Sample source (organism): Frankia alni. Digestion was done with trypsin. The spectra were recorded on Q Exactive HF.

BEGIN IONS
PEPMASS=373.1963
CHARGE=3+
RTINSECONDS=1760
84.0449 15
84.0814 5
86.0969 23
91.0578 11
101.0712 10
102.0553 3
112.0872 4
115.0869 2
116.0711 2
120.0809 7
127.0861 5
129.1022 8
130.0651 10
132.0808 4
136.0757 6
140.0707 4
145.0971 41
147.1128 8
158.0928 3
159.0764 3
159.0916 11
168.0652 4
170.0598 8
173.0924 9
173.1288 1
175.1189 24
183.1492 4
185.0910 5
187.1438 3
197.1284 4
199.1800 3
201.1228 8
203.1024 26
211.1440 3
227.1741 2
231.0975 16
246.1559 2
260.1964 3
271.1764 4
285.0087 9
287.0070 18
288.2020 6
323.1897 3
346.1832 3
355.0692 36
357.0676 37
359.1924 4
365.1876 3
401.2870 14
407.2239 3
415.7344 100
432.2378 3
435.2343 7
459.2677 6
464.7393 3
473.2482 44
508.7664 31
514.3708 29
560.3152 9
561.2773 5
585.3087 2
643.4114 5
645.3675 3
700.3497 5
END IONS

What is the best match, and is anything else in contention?
TADIREWAR
Match probability: 0.99

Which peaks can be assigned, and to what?
84.0449 is immonium E-H2O; 86.0969 is immonium L/I; 102.0553 is immonium E; 112.0872 is immonium R-NH3; 145.0971 is a2; 158.0928 is y1-NH3; 159.0916 is immonium W; 173.0924 is b2; 175.1189 is y1; 246.1559 is y2; 359.1924 is y5^2+; 407.2239 is y6-NH3^2+; 415.7344 is y6^2+; 432.2378 is y3; 464.7393 is y7-NH3^2+; 473.2482 is y7^2+; 508.7664 is y8^2+; 561.2773 is y4; 700.3497 is y5-NH3

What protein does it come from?
Lysyl tRNA synthetase-like protein (FRAAL5690, Q0RDZ4), residues 81 to 89.

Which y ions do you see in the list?
y1, y2, y3, y4, y5, y6, y7 and y8.